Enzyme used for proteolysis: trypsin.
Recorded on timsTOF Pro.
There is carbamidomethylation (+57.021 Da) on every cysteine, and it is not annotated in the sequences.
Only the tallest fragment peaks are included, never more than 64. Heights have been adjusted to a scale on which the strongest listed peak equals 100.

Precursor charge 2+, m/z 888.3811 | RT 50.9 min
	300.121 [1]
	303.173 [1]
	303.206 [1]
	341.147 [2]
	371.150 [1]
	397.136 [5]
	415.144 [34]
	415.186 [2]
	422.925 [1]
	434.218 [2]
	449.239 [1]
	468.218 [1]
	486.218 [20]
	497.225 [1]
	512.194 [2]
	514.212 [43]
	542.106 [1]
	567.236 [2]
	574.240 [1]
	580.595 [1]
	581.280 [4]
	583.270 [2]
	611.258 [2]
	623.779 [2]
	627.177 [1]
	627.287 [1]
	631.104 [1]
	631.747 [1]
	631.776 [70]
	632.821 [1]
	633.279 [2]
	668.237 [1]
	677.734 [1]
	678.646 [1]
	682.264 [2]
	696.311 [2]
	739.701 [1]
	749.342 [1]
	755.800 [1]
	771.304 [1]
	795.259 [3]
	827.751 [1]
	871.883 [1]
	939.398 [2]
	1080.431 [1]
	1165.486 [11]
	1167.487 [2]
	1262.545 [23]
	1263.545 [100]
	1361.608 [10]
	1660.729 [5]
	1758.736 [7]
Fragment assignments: 303.17: y2; 434.22: y3; 581.28: y4; 696.31: y5; 939.40: y7; 1165.49: y9; 1262.55: y10; 631.78: y10++; 1361.61: y11; 1660.73: y14; 300.12: b3; 415.14: b4; 514.21: b5; 611.26: b6; 1080.43: b10; 574.24: y9-H2O++; 397.14: b4-H2O; 486.22: a5; 583.27: a6; 341.15: int PEN; 567.24: int PPENE; 682.26: int PPENED
Leading candidate: DPSDVPPENEDFMQR
ID confidence: 99%
PTMs: none | Chemical formula: C74H110N20O29S | Calculated mass: 1774.7468 Da | Precursor mass error: +0.5 ppm | Explained intensity: 63% | Bonds covered: 10 of 14 | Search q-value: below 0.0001 | Measured neutral mass: 1774.748 Da